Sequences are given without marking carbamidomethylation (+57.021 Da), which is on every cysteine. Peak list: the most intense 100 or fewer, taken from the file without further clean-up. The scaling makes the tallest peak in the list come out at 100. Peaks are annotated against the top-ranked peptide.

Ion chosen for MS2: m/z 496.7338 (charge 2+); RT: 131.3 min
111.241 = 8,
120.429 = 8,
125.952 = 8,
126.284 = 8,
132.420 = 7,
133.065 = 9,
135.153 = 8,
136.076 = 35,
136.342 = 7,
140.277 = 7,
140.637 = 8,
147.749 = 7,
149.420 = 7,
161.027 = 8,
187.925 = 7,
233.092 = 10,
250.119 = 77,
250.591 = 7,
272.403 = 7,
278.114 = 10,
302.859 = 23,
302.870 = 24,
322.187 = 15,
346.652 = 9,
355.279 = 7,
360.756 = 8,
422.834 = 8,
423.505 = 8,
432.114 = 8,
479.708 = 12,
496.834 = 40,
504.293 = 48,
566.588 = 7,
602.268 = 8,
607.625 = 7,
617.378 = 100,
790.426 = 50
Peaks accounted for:
* 322.187 = y2
* 602.268 = y4
* 278.114 = b2
* 504.293 = y4-H3PO4
* 617.378 = y5-H3PO4
* 250.119 = a2
* 136.076 = Imm-Y
Match: NYLS[Phospho]IFR (confidence 98%)
Modifications: phosphorylation on S4
Elemental formula: C43H66N11O14P
Theoretical neutral mass: 991.4528 Da
Mass error: +0.2 ppm
Cleavages seen: 3 of 6
Organism: Homo sapiens
Order not fixed by the main ion series: N1-Y2, S4-I5, F6-R7

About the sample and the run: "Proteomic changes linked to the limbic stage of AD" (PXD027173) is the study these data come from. Origin (species): Homo sapiens. Recorded for this sample: material: brain tissue, entorhinal cortex; clinical group: Alzheimer's disease (Braak stage III-IV); extract: Fe(III)-IMAC phosphopeptide enrichment. The sample was digested using trypsin. These are HCD spectra acquired on Q Exactive HF.